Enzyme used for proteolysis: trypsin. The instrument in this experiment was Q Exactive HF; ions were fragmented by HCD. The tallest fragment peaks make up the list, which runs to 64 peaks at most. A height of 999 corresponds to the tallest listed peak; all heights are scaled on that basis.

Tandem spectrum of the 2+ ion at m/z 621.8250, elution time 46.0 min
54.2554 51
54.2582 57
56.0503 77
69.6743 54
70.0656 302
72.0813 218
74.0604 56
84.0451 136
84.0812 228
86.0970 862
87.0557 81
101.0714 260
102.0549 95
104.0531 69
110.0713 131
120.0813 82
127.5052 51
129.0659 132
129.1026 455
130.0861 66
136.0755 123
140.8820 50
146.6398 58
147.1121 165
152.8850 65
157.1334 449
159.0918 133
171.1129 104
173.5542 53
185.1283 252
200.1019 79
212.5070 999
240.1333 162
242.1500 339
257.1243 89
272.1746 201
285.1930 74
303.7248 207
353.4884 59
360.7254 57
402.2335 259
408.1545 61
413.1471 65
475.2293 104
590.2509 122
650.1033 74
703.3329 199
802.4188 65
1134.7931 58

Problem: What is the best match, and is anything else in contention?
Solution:
- ALGAQVLDENGR (near certain)

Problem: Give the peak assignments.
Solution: V immonium 72.0813, E-H2O immonium 84.0451, L/I immonium 86.0970, N immonium 87.0557, Q immonium 101.0714, E immonium 102.0549, a2 157.1334, b2 185.1283, b3 242.1500, GAQ internal 257.1243, y4 475.2293, y5 590.2509, y6 703.3329, y7 802.4188

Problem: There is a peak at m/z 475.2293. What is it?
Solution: The m/z 475.2293 peak is y4, meaning the last 4 residues (ENGR), charge 1+.

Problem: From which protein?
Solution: Proline--tRNA ligase (proS, A0ABM9MRV8), residues 427 to 438.

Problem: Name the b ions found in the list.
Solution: b2 and b3.